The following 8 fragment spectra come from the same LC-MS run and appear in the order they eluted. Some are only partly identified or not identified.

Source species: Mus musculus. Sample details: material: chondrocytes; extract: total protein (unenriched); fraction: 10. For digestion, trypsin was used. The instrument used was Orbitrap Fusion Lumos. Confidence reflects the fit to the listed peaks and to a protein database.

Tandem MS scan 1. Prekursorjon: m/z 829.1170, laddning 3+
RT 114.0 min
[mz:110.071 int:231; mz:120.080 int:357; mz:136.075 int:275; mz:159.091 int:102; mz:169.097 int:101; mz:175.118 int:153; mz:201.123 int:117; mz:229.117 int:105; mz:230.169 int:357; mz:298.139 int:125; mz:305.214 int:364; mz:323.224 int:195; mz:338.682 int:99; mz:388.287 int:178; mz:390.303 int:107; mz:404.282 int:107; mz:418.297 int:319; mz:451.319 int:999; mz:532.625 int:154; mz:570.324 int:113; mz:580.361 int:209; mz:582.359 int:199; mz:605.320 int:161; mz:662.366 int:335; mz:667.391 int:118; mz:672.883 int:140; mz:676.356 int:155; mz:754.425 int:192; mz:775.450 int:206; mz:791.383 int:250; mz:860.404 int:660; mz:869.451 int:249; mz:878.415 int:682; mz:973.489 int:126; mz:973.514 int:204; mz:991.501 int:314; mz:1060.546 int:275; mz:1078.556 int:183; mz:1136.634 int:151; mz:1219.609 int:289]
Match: [TMTpro]-ENGADSILDLGLLDSSEK[TMTpro] as its M+1 isotope - 99%
Explained intensity: 52%
Protein's organism: Mus musculus
Assigned peaks:
[mz:110.071 int:231 ?; mz:120.080 int:357 ?; mz:136.075 int:275 ?; mz:159.091 int:102 ?; mz:169.097 int:101 ?; mz:175.118 int:153 ?; mz:201.123 int:117 int(SI); mz:229.117 int:105 int(LD); mz:230.169 int:357 ?; mz:298.139 int:125 ?; mz:305.214 int:364 intact tag; mz:323.224 int:195 ?; mz:338.682 int:99 ?; mz:388.287 int:178 ?; mz:390.303 int:107 ?; mz:404.282 int:107 ?; mz:418.297 int:319 ?; mz:451.319 int:999 y1; mz:532.625 int:154 ?; mz:570.324 int:113 ?; mz:580.361 int:209 y2; mz:582.359 int:199 ?; mz:605.320 int:161 b3; mz:662.366 int:335 ?; mz:667.391 int:118 y3; mz:672.883 int:140 ?; mz:676.356 int:155 b4; mz:754.425 int:192 y4; mz:775.450 int:206 ?; mz:791.383 int:250 b5; mz:860.404 int:660 b6-H2O; mz:869.451 int:249 y5; mz:878.415 int:682 b6; mz:973.489 int:126 b7-H2O; mz:973.514 int:204 ?; mz:991.501 int:314 b7; mz:1060.546 int:275 ?; mz:1078.556 int:183 ?; mz:1136.634 int:151 ?; mz:1219.609 int:289 b9]

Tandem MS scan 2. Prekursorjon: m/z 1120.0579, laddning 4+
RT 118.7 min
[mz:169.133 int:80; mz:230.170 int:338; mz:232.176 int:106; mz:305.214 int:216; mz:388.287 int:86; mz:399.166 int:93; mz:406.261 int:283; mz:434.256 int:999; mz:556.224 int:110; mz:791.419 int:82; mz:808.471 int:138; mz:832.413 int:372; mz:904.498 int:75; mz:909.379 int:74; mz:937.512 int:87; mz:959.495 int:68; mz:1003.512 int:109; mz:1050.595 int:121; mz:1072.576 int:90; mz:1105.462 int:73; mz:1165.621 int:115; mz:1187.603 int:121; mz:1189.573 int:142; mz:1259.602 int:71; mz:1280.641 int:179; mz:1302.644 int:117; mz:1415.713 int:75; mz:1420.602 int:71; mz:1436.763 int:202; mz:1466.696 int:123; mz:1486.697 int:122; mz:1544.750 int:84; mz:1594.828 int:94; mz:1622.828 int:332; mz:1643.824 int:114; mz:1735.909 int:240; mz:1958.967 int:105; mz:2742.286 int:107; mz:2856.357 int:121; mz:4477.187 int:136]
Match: [TMTpro]-EPWDGK[TMTpro]DGELPVEDDIDLSDVELDDLEK[TMTpro]DEL and a sodium ion in place of a proton (+21.982 Da), position not fixed by the fragments - 40%
Assigned peaks:
[mz:169.133 int:80 ?; mz:230.170 int:338 ?; mz:232.176 int:106 ?; mz:305.214 int:216 intact tag; mz:388.287 int:86 ?; mz:399.166 int:93 int(PWD); mz:406.261 int:283 a1; mz:434.256 int:999 b1; mz:556.224 int:110 int(PVEDD); mz:791.419 int:82 ?; mz:808.471 int:138 y4; mz:832.413 int:372 b4; mz:904.498 int:75 ?; mz:909.379 int:74 ?; mz:937.512 int:87 y5; mz:959.495 int:68 ?; mz:1003.512 int:109 int(PWDGK[TMTpro]D); mz:1050.595 int:121 y6; mz:1072.576 int:90 ?; mz:1105.462 int:73 ?; mz:1165.621 int:115 ?; mz:1187.603 int:121 y7; mz:1189.573 int:142 ?; mz:1259.602 int:71 ?; mz:1280.641 int:179 ?; mz:1302.644 int:117 ?; mz:1415.713 int:75 y9; mz:1420.602 int:71 ?; mz:1436.763 int:202 b7; mz:1466.696 int:123 ?; mz:1486.697 int:122 ?; mz:1544.750 int:84 y10; mz:1594.828 int:94 a9; mz:1622.828 int:332 b9; mz:1643.824 int:114 y11; mz:1735.909 int:240 b10; mz:1958.967 int:105 y14; mz:2742.286 int:107 y21; mz:2856.357 int:121 ?; mz:4477.187 int:136 precursor]

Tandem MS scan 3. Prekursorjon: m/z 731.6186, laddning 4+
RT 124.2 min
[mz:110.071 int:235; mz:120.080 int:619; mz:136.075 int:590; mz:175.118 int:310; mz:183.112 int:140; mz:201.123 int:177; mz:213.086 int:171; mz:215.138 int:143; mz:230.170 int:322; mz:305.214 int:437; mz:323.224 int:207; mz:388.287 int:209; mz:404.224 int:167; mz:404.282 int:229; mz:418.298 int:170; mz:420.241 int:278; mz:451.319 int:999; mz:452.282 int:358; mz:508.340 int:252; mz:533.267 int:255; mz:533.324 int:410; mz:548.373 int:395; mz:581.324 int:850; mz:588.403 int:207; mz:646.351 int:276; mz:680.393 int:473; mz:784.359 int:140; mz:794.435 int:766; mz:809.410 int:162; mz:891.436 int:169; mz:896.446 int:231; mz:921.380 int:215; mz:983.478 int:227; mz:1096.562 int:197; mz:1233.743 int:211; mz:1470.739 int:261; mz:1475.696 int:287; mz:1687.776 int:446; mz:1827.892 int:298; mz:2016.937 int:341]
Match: [TMTpro]-FEVNISELPDEIDISSYIEQTR and a sodium ion in place of a proton (+21.982 Da), position not fixed by the fragments - 90%
Protein's organism: Mus musculus
Assigned peaks:
[mz:110.071 int:235 ?; mz:120.080 int:619 imm F; mz:136.075 int:590 imm Y; mz:175.118 int:310 y1; mz:183.112 int:140 int(IS-H2O); mz:201.123 int:177 int(IS); mz:213.086 int:171 int(PD); mz:215.138 int:143 ?; mz:230.170 int:322 ?; mz:305.214 int:437 intact tag; mz:323.224 int:207 ?; mz:388.287 int:209 ?; mz:404.224 int:167 y3; mz:404.282 int:229 ?; mz:418.298 int:170 ?; mz:420.241 int:278 ?; mz:451.319 int:999 ?; mz:452.282 int:358 b1; mz:508.340 int:252 ?; mz:533.267 int:255 y4; mz:533.324 int:410 ?; mz:548.373 int:395 ?; mz:581.324 int:850 b2; mz:588.403 int:207 ?; mz:646.351 int:276 y5; mz:680.393 int:473 b3; mz:784.359 int:140 ?; mz:794.435 int:766 b4; mz:809.410 int:162 y6; mz:891.436 int:169 ?; mz:896.446 int:231 y7; mz:921.380 int:215 ?; mz:983.478 int:227 y8; mz:1096.562 int:197 y9; mz:1233.743 int:211 ?; mz:1470.739 int:261 ?; mz:1475.696 int:287 y12; mz:1687.776 int:446 y14; mz:1827.892 int:298 b13; mz:2016.937 int:341 y17]

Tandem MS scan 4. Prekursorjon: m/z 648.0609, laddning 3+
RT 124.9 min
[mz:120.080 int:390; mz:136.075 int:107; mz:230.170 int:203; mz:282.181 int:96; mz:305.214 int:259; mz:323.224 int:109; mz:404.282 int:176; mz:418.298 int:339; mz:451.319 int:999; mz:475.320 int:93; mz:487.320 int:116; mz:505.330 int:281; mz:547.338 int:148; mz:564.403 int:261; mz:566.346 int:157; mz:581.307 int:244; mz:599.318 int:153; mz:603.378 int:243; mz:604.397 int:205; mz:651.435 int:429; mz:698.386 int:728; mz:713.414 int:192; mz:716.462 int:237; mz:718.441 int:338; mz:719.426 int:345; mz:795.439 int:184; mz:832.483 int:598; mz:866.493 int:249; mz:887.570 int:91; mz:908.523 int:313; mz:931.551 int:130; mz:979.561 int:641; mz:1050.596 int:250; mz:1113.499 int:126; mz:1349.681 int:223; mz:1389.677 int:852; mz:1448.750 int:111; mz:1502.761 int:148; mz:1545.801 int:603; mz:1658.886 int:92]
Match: [TMTpro]-VAQILGIDIFDK[TMTpro] as its M+2 isotope - 90%
Explained intensity: 24%
Protein's organism: Mus musculus
Assigned peaks:
[mz:120.080 int:390 imm F; mz:136.075 int:107 ?; mz:230.170 int:203 ?; mz:282.181 int:96 ?; mz:305.214 int:259 intact tag; mz:323.224 int:109 ?; mz:404.282 int:176 b1; mz:418.298 int:339 ?; mz:451.319 int:999 y1; mz:475.320 int:93 b2; mz:487.320 int:116 ?; mz:505.330 int:281 ?; mz:547.338 int:148 ?; mz:564.403 int:261 ?; mz:566.346 int:157 y2; mz:581.307 int:244 ?; mz:599.318 int:153 ?; mz:603.378 int:243 b3; mz:604.397 int:205 ?; mz:651.435 int:429 ?; mz:698.386 int:728 ?; mz:713.414 int:192 y3; mz:716.462 int:237 b4; mz:718.441 int:338 ?; mz:719.426 int:345 ?; mz:795.439 int:184 ?; mz:832.483 int:598 ?; mz:866.493 int:249 ?; mz:887.570 int:91 ?; mz:908.523 int:313 ?; mz:931.551 int:130 ?; mz:979.561 int:641 ?; mz:1050.596 int:250 ?; mz:1113.499 int:126 ?; mz:1349.681 int:223 ?; mz:1389.677 int:852 ?; mz:1448.750 int:111 ?; mz:1502.761 int:148 ?; mz:1545.801 int:603 ?; mz:1658.886 int:92 ?]

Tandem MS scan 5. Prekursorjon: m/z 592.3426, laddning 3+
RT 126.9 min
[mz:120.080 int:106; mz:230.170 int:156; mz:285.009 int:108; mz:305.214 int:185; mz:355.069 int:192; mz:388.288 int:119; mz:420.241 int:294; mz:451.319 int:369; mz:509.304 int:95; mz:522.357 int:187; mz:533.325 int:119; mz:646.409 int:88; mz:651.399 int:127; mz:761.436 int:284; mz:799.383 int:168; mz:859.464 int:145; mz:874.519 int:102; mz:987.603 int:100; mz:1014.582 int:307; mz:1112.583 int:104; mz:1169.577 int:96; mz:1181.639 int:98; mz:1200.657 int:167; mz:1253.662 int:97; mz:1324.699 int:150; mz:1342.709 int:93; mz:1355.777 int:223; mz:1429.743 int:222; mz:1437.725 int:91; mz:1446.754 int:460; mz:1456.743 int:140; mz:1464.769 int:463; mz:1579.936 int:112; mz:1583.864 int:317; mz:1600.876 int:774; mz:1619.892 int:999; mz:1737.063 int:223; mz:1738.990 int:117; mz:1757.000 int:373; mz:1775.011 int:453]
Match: [TMTpro]-DLLDLLVEAK[TMTpro] with a calcium ion in place of two protons (+37.947 Da); the site is not settled - 90%
Assigned peaks:
[mz:120.080 int:106 ?; mz:230.170 int:156 ?; mz:285.009 int:108 ?; mz:305.214 int:185 intact tag; mz:355.069 int:192 ?; mz:388.288 int:119 ?; mz:420.241 int:294 b1; mz:451.319 int:369 y1; mz:509.304 int:95 ?; mz:522.357 int:187 y2; mz:533.325 int:119 b2; mz:646.409 int:88 b3; mz:651.399 int:127 ?; mz:761.436 int:284 b4; mz:799.383 int:168 ?; mz:859.464 int:145 ?; mz:874.519 int:102 b5; mz:987.603 int:100 b6; mz:1014.582 int:307 y6; mz:1112.583 int:104 y7-NH3; mz:1169.577 int:96 ?; mz:1181.639 int:98 ?; mz:1200.657 int:167 ?; mz:1253.662 int:97 b8; mz:1324.699 int:150 b9; mz:1342.709 int:93 ?; mz:1355.777 int:223 y9; mz:1429.743 int:222 ?; mz:1437.725 int:91 ?; mz:1446.754 int:460 ?; mz:1456.743 int:140 ?; mz:1464.769 int:463 ?; mz:1579.936 int:112 ?; mz:1583.864 int:317 ?; mz:1600.876 int:774 ?; mz:1619.892 int:999 ?; mz:1737.063 int:223 ?; mz:1738.990 int:117 ?; mz:1757.000 int:373 ?; mz:1775.011 int:453 precursor]

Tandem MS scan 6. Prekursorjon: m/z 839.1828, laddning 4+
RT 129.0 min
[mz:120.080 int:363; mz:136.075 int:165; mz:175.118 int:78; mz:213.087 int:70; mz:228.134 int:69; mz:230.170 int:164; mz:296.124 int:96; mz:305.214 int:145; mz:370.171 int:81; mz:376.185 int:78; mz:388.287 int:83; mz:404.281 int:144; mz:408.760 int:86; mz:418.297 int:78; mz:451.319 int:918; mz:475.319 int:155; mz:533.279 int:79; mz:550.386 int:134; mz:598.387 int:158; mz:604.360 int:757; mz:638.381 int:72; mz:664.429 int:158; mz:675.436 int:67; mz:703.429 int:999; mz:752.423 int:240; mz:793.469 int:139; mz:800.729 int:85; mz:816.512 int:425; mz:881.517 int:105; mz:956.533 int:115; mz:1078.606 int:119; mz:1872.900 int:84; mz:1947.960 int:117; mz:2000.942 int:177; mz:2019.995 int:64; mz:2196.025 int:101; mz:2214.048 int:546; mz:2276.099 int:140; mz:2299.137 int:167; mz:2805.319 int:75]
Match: [TMTpro]-VAEVLFDAADANAIEEVNLAYENVK[TMTpro] plus a calcium ion in place of two protons (+37.947 Da), site not determined - 90%
Protein's organism: Mus musculus
Assigned peaks:
[mz:120.080 int:363 imm F; mz:136.075 int:165 imm Y; mz:175.118 int:78 ?; mz:213.087 int:70 ?; mz:228.134 int:69 int(NL); mz:230.170 int:164 ?; mz:296.124 int:96 ?; mz:305.214 int:145 intact tag; mz:370.171 int:81 ?; mz:376.185 int:78 int(LFD); mz:388.287 int:83 ?; mz:404.281 int:144 b1; mz:408.760 int:86 ?; mz:418.297 int:78 ?; mz:451.319 int:918 y1; mz:475.319 int:155 b2; mz:533.279 int:79 ?; mz:550.386 int:134 y2; mz:598.387 int:158 ?; mz:604.360 int:757 b3; mz:638.381 int:72 ?; mz:664.429 int:158 y3; mz:675.436 int:67 a4; mz:703.429 int:999 b4; mz:752.423 int:240 ?; mz:793.469 int:139 y4; mz:800.729 int:85 ?; mz:816.512 int:425 b5; mz:881.517 int:105 ?; mz:956.533 int:115 y5; mz:1078.606 int:119 b7; mz:1872.900 int:84 ?; mz:1947.960 int:117 ?; mz:2000.942 int:177 b16; mz:2019.995 int:64 ?; mz:2196.025 int:101 b18-H2O; mz:2214.048 int:546 b18; mz:2276.099 int:140 y18; mz:2299.137 int:167 ?; mz:2805.319 int:75 ?]

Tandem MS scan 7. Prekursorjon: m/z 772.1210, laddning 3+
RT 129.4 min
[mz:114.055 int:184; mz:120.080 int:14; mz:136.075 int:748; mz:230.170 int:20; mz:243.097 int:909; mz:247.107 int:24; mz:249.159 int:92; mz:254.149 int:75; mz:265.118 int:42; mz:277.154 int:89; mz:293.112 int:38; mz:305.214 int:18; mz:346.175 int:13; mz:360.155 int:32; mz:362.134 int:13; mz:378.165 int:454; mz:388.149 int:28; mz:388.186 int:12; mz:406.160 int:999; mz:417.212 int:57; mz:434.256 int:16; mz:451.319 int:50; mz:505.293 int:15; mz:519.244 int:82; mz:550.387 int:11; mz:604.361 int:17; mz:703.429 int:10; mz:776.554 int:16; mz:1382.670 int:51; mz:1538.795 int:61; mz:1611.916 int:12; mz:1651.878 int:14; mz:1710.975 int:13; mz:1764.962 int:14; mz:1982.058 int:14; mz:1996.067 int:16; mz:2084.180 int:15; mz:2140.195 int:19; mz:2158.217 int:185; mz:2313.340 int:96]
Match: [TMTpro]-EAVVNTQELLDLLVK[TMTpro] + a sodium ion in place of a proton (+21.982 Da) (site open) - 40%
Assigned peaks:
[mz:114.055 int:184 ?; mz:120.080 int:14 ?; mz:136.075 int:748 ?; mz:230.170 int:20 ?; mz:243.097 int:909 ?; mz:247.107 int:24 ?; mz:249.159 int:92 ?; mz:254.149 int:75 ?; mz:265.118 int:42 ?; mz:277.154 int:89 ?; mz:293.112 int:38 ?; mz:305.214 int:18 intact tag; mz:346.175 int:13 ?; mz:360.155 int:32 ?; mz:362.134 int:13 ?; mz:378.165 int:454 ?; mz:388.149 int:28 ?; mz:388.186 int:12 ?; mz:406.160 int:999 ?; mz:417.212 int:57 ?; mz:434.256 int:16 b1; mz:451.319 int:50 y1; mz:505.293 int:15 b2; mz:519.244 int:82 ?; mz:550.387 int:11 y2; mz:604.361 int:17 b3; mz:703.429 int:10 b4; mz:776.554 int:16 y4; mz:1382.670 int:51 ?; mz:1538.795 int:61 b11; mz:1611.916 int:12 y11; mz:1651.878 int:14 b12; mz:1710.975 int:13 y12; mz:1764.962 int:14 b13; mz:1982.058 int:14 ?; mz:1996.067 int:16 ?; mz:2084.180 int:15 ?; mz:2140.195 int:19 ?; mz:2158.217 int:185 ?; mz:2313.340 int:96 ?]

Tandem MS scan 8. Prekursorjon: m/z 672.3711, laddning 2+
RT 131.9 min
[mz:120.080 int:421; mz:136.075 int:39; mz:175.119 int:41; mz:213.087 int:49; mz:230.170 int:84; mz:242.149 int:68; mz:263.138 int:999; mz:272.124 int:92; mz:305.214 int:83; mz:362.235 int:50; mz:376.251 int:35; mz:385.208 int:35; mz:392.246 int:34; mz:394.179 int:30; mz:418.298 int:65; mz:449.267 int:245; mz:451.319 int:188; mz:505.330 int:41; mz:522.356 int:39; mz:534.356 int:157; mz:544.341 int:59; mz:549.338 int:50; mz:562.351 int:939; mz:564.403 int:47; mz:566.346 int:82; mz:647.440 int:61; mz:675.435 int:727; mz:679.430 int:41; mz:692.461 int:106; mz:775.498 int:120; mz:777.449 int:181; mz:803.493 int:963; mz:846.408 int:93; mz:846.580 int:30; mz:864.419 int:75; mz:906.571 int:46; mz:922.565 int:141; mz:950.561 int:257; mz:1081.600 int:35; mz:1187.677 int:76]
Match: [TMTpro]-GSILQFMPF - 99%
Explained intensity: 77%
Protein's organism: Mus musculus
Assigned peaks:
[mz:120.080 int:421 imm F; mz:136.075 int:39 ?; mz:175.119 int:41 ?; mz:213.087 int:49 ?; mz:230.170 int:84 ?; mz:242.149 int:68 int(LQ); mz:263.138 int:999 y2; mz:272.124 int:92 ?; mz:305.214 int:83 intact tag; mz:362.235 int:50 b1; mz:376.251 int:35 ?; mz:385.208 int:35 ?; mz:392.246 int:34 ?; mz:394.179 int:30 y3; mz:418.298 int:65 ?; mz:449.267 int:245 b2; mz:451.319 int:188 ?; mz:505.330 int:41 ?; mz:522.356 int:39 ?; mz:534.356 int:157 a3; mz:544.341 int:59 b3-H2O; mz:549.338 int:50 ?; mz:562.351 int:939 b3; mz:564.403 int:47 ?; mz:566.346 int:82 ?; mz:647.440 int:61 a4; mz:675.435 int:727 b4; mz:679.430 int:41 ?; mz:692.461 int:106 ?; mz:775.498 int:120 a5; mz:777.449 int:181 ?; mz:803.493 int:963 b5; mz:846.408 int:93 ?; mz:846.580 int:30 ?; mz:864.419 int:75 ?; mz:906.571 int:46 ?; mz:922.565 int:141 a6; mz:950.561 int:257 b6; mz:1081.600 int:35 b7; mz:1187.677 int:76 ?]